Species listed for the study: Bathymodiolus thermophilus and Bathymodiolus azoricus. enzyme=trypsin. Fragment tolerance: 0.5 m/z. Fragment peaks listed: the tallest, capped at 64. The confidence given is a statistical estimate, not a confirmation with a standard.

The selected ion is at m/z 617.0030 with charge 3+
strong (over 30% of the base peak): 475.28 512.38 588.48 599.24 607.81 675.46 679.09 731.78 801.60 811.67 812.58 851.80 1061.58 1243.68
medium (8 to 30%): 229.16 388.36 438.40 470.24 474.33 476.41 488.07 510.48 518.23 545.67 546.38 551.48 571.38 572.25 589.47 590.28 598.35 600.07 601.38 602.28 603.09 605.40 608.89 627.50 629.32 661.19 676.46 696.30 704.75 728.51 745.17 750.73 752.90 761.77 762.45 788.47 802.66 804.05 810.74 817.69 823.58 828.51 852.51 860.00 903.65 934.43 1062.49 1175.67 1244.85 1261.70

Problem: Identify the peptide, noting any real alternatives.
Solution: IDVLADTFADLSISQLK (0.99)

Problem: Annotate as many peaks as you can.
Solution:
ion	m/z
y3	388.36
y4	475.28
y5	588.48
y6	675.46
y7	788.47
y8	903.65
y9^2	488.07
y14^2	761.77
b2	229.16
b5	512.38
b6	627.50
b7	728.51
b8^2	438.40
b10	1061.58
b12	1261.70
b14^2	731.78
b16^2	851.80
y5-17	571.38
b12-18	1243.68
b13-18^2	679.09
y4 isotope	476.41
y5 isotope	589.47
y6 isotope	676.46
b10 isotope	1062.49
b12-18 isotope	1244.85

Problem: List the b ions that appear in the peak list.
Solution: b2, b5, b6, b7, b8, b10, b12, b14 and b16.

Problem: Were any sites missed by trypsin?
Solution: There are none.

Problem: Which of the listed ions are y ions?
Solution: y3, y4, y5, y6, y7, y8, y9 and y14.